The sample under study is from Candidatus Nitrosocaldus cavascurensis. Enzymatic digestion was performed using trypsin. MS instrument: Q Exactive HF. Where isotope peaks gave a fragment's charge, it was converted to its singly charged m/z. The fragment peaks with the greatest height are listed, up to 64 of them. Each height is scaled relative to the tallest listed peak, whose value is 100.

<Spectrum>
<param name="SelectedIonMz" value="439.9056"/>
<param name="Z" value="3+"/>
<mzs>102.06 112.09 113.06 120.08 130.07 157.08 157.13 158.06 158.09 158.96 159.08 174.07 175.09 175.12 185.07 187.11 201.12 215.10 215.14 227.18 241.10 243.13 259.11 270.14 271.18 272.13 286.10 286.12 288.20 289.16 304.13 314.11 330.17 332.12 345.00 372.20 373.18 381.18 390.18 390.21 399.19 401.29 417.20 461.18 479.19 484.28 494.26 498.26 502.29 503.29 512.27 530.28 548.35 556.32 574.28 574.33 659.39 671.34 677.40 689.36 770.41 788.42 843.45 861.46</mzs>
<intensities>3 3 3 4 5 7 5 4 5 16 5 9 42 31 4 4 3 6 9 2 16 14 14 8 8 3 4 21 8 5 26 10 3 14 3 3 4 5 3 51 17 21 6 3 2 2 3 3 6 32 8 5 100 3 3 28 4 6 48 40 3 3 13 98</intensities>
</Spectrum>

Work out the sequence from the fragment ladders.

A precursor at m/z 439.9056 with charge 3+ means a neutral mass of 1316.695 Da.

y series, reading in from the C-terminus, initial value water plus a proton (19.018):
y1 175.12: +156.10 = R
y2 289.16: +114.04 = N
y3 390.21: +101.05 = T
y4 503.29: +113.08 = L/I
y5 574.33: +71.04 = A
y6 689.36: +115.03 = D
y7 788.42: +99.06 = V
Mass difference, last y ion to MH+: 529.28 = an unread stretch

For the b series, read from the N-terminus and start from a proton (1.007):
b2 243.13: +242.12 = tentatively E + L/I, or K + N, order unknown
b3 330.17: +87.04 = S
b4 417.20: +87.03 = S
b5 530.28: +113.08 = L/I

Together the steps give [242.12 Da]SSLVDALTNR, with each open stretch written as its mass. L is written for L/I.

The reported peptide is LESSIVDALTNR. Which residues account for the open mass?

242.12 = LE (calculated 242.127)
Total: 1316.694 Da calculated, 1316.695 Da from the precursor.

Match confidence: 99%
Explained peaks: {"175.12": "y1", "289.16": "y2", "390.21": "y3", "503.29": "y4", "574.33": "y5", "689.36": "y6", "788.42": "y7", "243.13": "b2", "330.17": "b3", "417.20": "b4", "530.28": "b5", "158.09": "y1-NH3", "272.13": "y2-NH3", "372.20": "y3-H2O", "373.18": "y3-NH3", "556.32": "y5-H2O", "671.34": "y6-H2O", "770.41": "y7-H2O", "399.19": "b4-H2O", "512.27": "b5-H2O", "215.14": "a2", "502.29": "a5", "102.06": "E immonium", "112.09": "R-NH3 immonium"}